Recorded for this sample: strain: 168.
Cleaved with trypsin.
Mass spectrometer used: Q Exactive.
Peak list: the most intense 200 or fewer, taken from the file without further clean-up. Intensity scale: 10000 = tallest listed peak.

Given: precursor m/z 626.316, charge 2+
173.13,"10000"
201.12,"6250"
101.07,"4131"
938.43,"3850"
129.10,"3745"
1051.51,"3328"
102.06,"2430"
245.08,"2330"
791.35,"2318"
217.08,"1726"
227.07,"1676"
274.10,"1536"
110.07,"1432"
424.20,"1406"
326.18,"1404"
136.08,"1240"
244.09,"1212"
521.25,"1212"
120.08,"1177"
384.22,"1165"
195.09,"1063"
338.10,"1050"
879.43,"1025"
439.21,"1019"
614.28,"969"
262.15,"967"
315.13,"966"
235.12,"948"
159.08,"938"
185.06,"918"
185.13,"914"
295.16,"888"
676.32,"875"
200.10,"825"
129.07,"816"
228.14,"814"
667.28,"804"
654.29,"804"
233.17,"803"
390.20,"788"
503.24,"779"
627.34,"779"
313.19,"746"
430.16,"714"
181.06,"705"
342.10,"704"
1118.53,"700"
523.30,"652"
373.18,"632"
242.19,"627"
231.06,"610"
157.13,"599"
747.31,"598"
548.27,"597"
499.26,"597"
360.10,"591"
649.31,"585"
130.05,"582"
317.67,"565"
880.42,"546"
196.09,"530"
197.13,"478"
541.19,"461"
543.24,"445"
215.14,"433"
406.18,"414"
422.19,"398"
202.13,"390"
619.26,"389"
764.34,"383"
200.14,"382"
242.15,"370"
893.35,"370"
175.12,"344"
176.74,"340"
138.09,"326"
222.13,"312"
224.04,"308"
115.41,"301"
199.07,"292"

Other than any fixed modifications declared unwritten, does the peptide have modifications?
No, none.

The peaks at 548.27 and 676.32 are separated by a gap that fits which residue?
Gap 128.05: glutamine (Q), residue mass 128.06.

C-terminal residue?
Lysine, K.

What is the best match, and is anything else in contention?
TVIFDQSANEK (99%)

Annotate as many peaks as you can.
y3 +NEK = 390.20; y5 +SA = 548.27; y6 +Q = 676.32; y7 +D = 791.35; y8 +F = 938.43; y9 +I = 1051.51; b2 +TV = 201.12; y1-H2O = 129.10; y3-NH3 = 373.18; a2 = 173.13; int ANE = 315.13; imm Q = 101.07; imm E = 102.06; imm F = 120.08; b2 isotope = 202.13

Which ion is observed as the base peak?
You are looking at a2 at m/z 173.13, which corresponds to the first 2 residues (TV), charge 1+, minus CO.

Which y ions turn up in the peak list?
y3, y5, y6, y7, y8 and y9.

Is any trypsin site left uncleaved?
Missed sites: 0.

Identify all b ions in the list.
b2.